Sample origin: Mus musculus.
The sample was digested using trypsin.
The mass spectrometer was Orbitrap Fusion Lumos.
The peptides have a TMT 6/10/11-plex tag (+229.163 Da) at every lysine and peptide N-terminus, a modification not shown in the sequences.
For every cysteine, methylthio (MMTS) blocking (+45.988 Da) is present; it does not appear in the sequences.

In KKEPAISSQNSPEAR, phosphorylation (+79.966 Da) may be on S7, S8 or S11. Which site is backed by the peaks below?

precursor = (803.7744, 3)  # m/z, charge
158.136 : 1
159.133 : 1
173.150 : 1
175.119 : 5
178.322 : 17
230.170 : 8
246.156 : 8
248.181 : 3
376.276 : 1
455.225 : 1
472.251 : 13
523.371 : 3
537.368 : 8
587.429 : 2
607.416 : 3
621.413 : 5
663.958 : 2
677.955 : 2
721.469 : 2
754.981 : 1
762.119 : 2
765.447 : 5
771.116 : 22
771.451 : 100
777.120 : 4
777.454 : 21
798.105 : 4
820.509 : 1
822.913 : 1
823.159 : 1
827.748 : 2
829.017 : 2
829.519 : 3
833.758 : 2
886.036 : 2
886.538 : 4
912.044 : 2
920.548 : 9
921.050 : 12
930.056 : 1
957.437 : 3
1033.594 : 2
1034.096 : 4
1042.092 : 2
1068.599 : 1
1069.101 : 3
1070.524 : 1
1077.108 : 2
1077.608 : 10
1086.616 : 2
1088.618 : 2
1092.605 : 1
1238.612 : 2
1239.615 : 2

The site that agrees with b9++ at 829.017 and b10++ at 886.036 is S11 and not S8. Evidence: b7++ at 721.469, b9++ at 829.017 and b10++ at 886.036. Fits S11. Does not fit S7. Site assignment: S11 (KKEPAISSQNS(+79.97)PEAR).

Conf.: high, 99%
Ions assigned:
y1 175.119
whole tag 230.170
y2 246.156
y4-NH3 455.225
y4 472.251
b3++ 537.368
b1 587.429
b5++ 621.413
b6++ 677.955
b7++ 721.469
precursor-H3PO4+++ 771.116
precursor-NH3+++ 798.105
b9-NH3++ 820.509
b9++ 829.017
b9++ iso1 829.519
b10++ 886.036
b10++ iso1 886.538
b11-H3PO4++ 920.548
b11-H3PO4++ iso1 921.050
y9-H3PO4 957.437
b13-H3PO4++ 1033.594
b13-H3PO4++ iso1 1034.096
y10-H3PO4 1070.524
y12-H3PO4 1238.612
y12-H3PO4 iso1 1239.615